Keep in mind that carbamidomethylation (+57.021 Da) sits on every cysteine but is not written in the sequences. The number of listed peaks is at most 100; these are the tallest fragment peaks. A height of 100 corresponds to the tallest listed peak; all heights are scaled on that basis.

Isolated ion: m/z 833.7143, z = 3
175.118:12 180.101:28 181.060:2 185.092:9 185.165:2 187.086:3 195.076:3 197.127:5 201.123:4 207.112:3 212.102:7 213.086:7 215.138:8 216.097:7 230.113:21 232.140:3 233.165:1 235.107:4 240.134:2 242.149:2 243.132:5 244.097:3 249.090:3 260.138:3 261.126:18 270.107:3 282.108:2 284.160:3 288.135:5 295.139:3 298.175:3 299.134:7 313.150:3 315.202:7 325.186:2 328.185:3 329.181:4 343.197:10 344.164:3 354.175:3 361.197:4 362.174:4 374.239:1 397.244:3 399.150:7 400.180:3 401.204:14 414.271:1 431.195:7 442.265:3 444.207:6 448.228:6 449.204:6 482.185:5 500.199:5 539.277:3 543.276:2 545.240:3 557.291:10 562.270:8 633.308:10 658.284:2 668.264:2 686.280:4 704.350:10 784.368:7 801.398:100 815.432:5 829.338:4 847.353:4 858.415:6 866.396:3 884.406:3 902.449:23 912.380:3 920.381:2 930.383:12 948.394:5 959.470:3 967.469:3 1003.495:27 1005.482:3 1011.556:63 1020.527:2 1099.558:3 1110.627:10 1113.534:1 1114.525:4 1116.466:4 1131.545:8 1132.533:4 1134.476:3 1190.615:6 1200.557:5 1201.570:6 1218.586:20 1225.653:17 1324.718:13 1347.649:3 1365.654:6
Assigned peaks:
* 175.12 = y1
* 185.09 = int(SP)
* 197.13 = b2-64
* 207.11 = int(FS-28)
* 212.10 = int(QT-18)
* 213.09 = int(PD)
* 216.10 = int(SQ)
* 230.11 = int(QT)
* 235.11 = int(FS)
* 240.13 = int(PAA)
* 249.09 = int(M[Oxidation]T)
* 260.14 = int(TW-28)
* 261.13 = b2
* 270.11 = int(PDG)
* 288.14 = int(TW)
* 298.18 = b3-64
* 344.16 = b3-18
* 354.18 = int(PAAN)
* 361.20 = y2
* 362.17 = b3
* 399.15 = int(PDGE)
* 401.20 = y7(2+)
* 431.20 = b4-18
* 448.23 = y3
* 449.20 = b4
* 500.20 = int(PDGET)
* 545.24 = y4-17
* 562.27 = y4
* 633.31 = y5
* 686.28 = int(PDGETW)
* 704.35 = y6
* 784.37 = y7-17
* 801.40 = y7
* 829.34 = b8-18
* 847.35 = b8
* 902.45 = y8
* 930.38 = b9-18
* 948.39 = b9
* 1003.50 = y9
* 1113.53 = y10-18
* 1114.53 = y10-17
* 1116.47 = b10-18
* 1131.55 = y10
* 1134.48 = b10
* 1200.56 = y11-18
* 1201.57 = y11-17
* 1218.59 = y11
* 1347.65 = y12-18
* 1365.65 = y12
Possible sequences:
1. IM[Oxidation]TSPDGETWFSQTTPAANSWR | confident
Modifications: oxidation on M2
Elemental formula: C109H159N29O37S
Matched intensity: 60%
Bond coverage: 17 of 21
From protein: Uncharacterized protein (PTTT1_LOCUS32591, A0A8J9X8S0)
Measured neutral mass: 2498.121 Da
Residues whose order the peaks leave open: I1-M2, P5-E8

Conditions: The sample analysed here came from Phaeodactylum tricornutum. Conditions of this sample: material: cells. The digestion used trypsin. Which instrument? Q Exactive Plus.